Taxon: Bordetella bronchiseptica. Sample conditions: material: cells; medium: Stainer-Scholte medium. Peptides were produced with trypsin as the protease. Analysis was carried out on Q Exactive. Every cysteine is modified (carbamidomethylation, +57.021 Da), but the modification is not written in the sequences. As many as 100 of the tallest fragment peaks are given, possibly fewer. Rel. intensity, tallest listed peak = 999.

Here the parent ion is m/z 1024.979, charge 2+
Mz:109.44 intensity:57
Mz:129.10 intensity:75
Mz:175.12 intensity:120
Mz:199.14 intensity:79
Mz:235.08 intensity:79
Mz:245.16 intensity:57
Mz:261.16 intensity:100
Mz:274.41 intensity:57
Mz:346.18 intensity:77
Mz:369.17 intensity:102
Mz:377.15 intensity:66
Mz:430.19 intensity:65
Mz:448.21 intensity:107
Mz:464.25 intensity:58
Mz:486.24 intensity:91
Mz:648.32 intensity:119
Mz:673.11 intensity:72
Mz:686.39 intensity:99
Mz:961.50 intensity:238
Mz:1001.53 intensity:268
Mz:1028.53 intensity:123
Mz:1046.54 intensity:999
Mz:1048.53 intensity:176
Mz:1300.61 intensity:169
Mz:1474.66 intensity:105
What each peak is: y2 +NK 261.16; y13 1300.61; b2 +VV 199.14; b3 +M[+15.9949] 346.18; y1-H2O 129.10
Possible peptides:
- VVM[+15.9949]SAASSPNDAGDQTGAINK (90%)
Chemical formula: C82H137N25O34S; Calculated mass: 2047.9480 Da; Share of listed intensity explained: 14%; Protein match: Beta-hydroxylase, aspartyl/asparaginyl family (L490_3255, A0ABR4RHB7); Order not shown by the fragments: S4-S8, P9-I19, N20-K21